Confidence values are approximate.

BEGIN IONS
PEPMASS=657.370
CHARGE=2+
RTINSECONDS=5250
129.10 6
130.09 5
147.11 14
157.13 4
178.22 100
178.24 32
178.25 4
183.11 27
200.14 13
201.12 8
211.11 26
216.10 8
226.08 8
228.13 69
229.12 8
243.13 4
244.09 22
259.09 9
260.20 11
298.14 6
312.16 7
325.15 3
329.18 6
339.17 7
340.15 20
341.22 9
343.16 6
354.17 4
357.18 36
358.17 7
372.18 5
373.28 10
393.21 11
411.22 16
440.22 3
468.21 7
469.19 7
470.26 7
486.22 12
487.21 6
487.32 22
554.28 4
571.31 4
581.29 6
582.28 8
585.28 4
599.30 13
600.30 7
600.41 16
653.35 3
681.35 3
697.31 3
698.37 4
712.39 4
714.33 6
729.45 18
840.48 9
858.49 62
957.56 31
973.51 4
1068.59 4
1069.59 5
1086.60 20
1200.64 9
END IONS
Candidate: LNEVEEINLLK
Chance of being right: 0.99
Molecular formula: C58H100N14O20 | Monoisotopic mass: 1312.7238 Da | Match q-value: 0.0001 | Stretches of unproven order: none
Peak annotations:
228.13 → b2
858.49 → y7
357.18 → b3
957.56 → y8
211.11 → b2-NH3
487.32 → y4
244.09 → int NE
1086.60 → y9
340.15 → b3-NH3
729.45 → y6
600.41 → y5
147.11 → y1
200.14 → a2
486.22 → int EEIN
260.20 → y2
373.28 → y3
259.09 → int EE
341.22 → int INL
1200.64 → y10
840.48 → y7-H2O
216.10 → int NE-CO
229.12 → int EV
201.12 → int EV-CO
226.08 → int NE-H2O
339.17 → b3-H2O
343.16 → int NEV
329.18 → a3
714.33 → b6
129.10 → y1-H2O
1069.59 → y9-H2O isotope
372.18 → int EEI
130.09 → y1-NH3
585.28 → b5
1068.59 → y9-H2O
243.13 → int EI
354.17 → int EEI-H2O
697.31 → b6-NH3
325.15 → int NEV-H2O

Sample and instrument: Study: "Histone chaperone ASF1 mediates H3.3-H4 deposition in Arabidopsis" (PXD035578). Taxonomy: Arabidopsis thaliana. Recorded for this sample: strain: Col-0; method: IP-MS, 140 min gradient, Orbitrap. Proteolysis: trypsin. Fragmentation technique: HCD.